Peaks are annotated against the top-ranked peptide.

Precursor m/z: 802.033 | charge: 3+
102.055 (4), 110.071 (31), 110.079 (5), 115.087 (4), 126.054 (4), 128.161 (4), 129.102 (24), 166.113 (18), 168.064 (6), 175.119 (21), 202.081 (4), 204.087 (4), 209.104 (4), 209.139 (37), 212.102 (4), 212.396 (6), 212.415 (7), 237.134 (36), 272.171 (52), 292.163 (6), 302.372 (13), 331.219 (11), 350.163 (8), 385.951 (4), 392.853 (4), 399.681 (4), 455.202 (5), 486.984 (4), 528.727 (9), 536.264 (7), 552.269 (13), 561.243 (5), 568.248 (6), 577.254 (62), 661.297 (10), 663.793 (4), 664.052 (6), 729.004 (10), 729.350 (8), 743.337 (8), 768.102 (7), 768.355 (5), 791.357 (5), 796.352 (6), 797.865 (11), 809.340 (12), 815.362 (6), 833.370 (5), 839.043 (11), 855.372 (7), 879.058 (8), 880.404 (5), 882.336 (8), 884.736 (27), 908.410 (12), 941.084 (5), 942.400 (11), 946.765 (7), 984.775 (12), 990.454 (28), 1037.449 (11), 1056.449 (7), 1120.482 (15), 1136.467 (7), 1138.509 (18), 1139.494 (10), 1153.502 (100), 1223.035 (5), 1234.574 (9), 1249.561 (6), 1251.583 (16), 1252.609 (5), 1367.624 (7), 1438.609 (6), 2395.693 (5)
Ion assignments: 175.119: y1 +R, 272.171: y2 +P, 661.297: y5 +MEE, 399.681: y6(2+) +H, 855.372: y7 +G, 942.400: y8 +S, 1056.449: y9 +N, 528.727: y9(2+), 1153.502: y10 +P, 577.254: y10(2+), 1367.624: y12 +TI, 292.163: b2 +KY, 809.340: b7, 908.410: b8 +V, 1037.449: b9 +E, 1138.509: b10 +T, 1251.583: b11 +I, 1136.467: y10-17, 568.248: y10-18(2+), 1249.561: y11-17, 1120.482: b10-18, 561.243: b10-17(2+), 880.404: a8, 796.352: parent-17(3+), 202.081: int. SN, 212.102: int. PN, 102.055: immonium E, 110.071: immonium H, 1139.494: b10 isotope
Putative peptide: KYSNSDNVETIPNSGHMEEPR
Estimated confidence: 0.99
PTMs: none
Monoisotopic mass: 2403.0761 Da
Intensity explained: 52%
Protein's organism: Mus musculus
Observed mass: 2403.077 Da

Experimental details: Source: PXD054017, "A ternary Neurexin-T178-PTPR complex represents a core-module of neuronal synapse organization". Species listed for the study: Mus musculus and Rattus norvegicus. Experimental condition: material: brain membrane fraction; treatment: none (input membranes); method: Q Exactive HF-X, HCD top25. The protease used was trypsin. MS/MS fragmentation: HCD.